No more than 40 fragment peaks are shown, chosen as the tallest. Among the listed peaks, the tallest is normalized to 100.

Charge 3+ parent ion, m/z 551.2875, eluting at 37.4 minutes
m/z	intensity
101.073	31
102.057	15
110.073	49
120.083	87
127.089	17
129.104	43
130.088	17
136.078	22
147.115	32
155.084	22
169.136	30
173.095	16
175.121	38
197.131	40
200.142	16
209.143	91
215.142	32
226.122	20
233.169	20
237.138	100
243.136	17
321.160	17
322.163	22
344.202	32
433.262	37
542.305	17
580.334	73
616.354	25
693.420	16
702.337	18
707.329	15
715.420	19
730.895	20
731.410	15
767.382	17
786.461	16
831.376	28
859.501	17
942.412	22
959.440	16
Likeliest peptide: HVPVFIQEDM(ox)VGHK - 99%
Modified residues: oxidation on M10
Chemical formula: C74H114N20O21S
Monoisotopic mass: 1650.8188 Da
Precursor mass error: +13.2 ppm
Matched intensity: 66%
Organism: Brochothrix thermosphacta
Precursor neutral mass: 1650.841 Da
Fragment matches: 101.073 imm Q; 102.057 imm E; 110.073 imm H; 120.083 imm F; 129.104 y(1)-H2O; 130.088 y(1)-NH3; 147.115 y(1); 169.136 internal VP-CO; 197.131 internal VP; 209.143 a(2); 237.138 b(2); 344.202 internal PVF; 433.262 b(4); 580.334 b(5); 693.420 b(6); 702.337 y(6); 767.382 y(7)-CH4SO; 831.376 y(7); 942.412 y(8)-NH3; 959.440 y(8)

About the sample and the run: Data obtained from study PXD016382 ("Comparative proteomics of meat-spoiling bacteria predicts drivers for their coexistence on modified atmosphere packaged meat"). Conditions of this sample: material: bacterial cells; medium: meat simulation medium; time: exponential growth phase. Protease: trypsin. Acquired on Q Exactive HF-X with HCD.